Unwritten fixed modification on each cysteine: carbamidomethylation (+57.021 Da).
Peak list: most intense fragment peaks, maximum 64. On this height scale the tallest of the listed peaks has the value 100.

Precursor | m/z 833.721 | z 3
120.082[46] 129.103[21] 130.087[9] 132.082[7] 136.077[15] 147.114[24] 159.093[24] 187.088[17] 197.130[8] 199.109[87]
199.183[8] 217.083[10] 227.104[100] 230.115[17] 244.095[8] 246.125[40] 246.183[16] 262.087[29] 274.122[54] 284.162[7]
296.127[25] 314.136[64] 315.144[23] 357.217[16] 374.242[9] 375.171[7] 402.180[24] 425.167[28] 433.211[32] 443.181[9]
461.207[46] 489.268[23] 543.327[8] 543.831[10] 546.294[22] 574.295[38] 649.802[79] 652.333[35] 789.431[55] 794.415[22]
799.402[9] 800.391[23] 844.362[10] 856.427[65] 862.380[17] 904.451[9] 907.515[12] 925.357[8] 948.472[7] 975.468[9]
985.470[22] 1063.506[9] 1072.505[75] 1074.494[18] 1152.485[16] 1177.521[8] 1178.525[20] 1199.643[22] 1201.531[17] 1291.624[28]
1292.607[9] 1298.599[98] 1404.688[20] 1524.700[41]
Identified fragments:
y1 +K: 147.114
y2 +V: 246.183
y3 +Q: 374.242
y4 +D: 489.268
y5 +Y: 652.333
y6 +F: 799.402
y7 +G: 856.427
y8 +E: 985.470
y10 +ES: 1201.531
y11^2 +P: 649.802
y13 +PE: 1524.700
b2 +SW: 274.122
b3 +Q: 402.180
b7: 862.380
b8 +L: 975.468
b9 +P: 1072.505
b11 +EP: 1298.599
y1-H2O: 129.103
y1-NH3: 130.087
y3-NH3: 357.217
b7-H2O: 844.362
a2: 246.125
internal PT: 199.109
internal TD: 217.083
internal PE: 227.104
internal DQ: 244.095
internal PTD-H2O: 296.127
internal PTD: 314.136
internal EPES: 443.181
internal PTDF: 461.207
internal PTDFL: 574.295
imm F: 120.082
imm Y: 136.077
imm W: 159.093
Call: SWQPTDFLPEPESEGFYDQVK (confidence 99%)
PTMs: none
Formula: C115H159N25O38
Calculated mass: 2498.1278 Da
Backbone bonds with an ion: 15 of 20

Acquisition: Biological source: Arabidopsis thaliana. Digest: trypsin. Mass spectrometer: Q Exactive.